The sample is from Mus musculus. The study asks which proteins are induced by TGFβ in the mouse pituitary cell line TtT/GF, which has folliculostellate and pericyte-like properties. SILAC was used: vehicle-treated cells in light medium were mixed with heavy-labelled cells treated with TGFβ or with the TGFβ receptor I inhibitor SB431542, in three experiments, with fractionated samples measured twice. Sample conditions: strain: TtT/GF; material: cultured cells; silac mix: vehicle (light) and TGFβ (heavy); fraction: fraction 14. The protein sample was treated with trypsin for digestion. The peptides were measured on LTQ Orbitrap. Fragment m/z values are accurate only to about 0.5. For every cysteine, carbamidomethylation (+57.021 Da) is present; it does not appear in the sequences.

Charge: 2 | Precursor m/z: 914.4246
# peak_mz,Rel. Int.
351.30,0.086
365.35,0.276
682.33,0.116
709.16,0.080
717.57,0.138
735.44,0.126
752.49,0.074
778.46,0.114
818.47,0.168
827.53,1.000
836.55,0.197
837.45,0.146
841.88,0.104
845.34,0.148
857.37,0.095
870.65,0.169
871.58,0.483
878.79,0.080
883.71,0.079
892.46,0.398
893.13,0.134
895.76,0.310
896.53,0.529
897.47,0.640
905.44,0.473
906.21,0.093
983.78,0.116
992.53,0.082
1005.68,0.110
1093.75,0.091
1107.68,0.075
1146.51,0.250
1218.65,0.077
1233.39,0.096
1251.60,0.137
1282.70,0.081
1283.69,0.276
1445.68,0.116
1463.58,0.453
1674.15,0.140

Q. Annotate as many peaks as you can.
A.
y3: 365.35
b6: 682.33
y7: 735.44
y8-H2O or y14-H2O 2+: 818.47
y14 2+ or b7-H2O: 827.53
y8: 836.55
b7: 845.34
p-H2O 2+: 905.44
y9: 983.78
b8: 992.53
b9: 1093.75
y10: 1146.51
b11-H2O: 1233.39
b11: 1251.60
y11: 1283.69
b13-H2O: 1445.68
b13: 1463.58

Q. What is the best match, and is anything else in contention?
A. SSPCIHYFTGTPDPSR[Label:13C(6)], 0.99

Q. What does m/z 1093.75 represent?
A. m/z 1093.75 corresponds to b9, i.e. the first 9 residues (SSPCIHYFT), charge 1+.

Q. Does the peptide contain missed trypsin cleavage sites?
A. No site was missed.

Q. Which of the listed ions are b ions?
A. b6, b7, b8, b9, b11 and b13.